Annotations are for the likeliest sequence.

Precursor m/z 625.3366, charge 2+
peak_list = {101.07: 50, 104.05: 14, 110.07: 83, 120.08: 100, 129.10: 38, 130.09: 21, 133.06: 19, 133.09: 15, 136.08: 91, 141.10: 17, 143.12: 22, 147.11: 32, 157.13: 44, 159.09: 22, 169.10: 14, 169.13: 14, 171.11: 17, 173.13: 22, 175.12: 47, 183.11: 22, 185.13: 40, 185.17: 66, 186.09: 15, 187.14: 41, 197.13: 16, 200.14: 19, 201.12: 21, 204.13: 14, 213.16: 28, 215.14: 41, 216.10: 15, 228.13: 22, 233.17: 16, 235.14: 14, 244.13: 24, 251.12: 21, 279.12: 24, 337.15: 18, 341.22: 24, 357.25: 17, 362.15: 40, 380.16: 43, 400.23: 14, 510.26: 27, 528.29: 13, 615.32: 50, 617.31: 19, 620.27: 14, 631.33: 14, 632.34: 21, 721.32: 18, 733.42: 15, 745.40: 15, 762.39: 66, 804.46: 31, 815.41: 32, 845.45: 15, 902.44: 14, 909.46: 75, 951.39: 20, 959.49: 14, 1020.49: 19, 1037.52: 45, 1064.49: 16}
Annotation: 101.07 Q immonium, 120.08 F immonium, 185.17 a2, 213.16 b2, 244.13 y2, 341.22 b3, 400.23 y3, 510.26 y8-H2O++, 528.29 y4, 615.32 y5, 762.39 y6, 909.46 y7, 1020.49 y8-NH3, 1037.52 y8
Leading candidate: IVQFFSQRPQ - high, 99%
Theoretical neutral mass: 1248.6615 Da; Mass error: -2.3 ppm; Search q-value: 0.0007; Residues whose order the peaks leave open: I1-V2, P9-Q10

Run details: Cleavage enzyme: trypsin. Run on Q Exactive.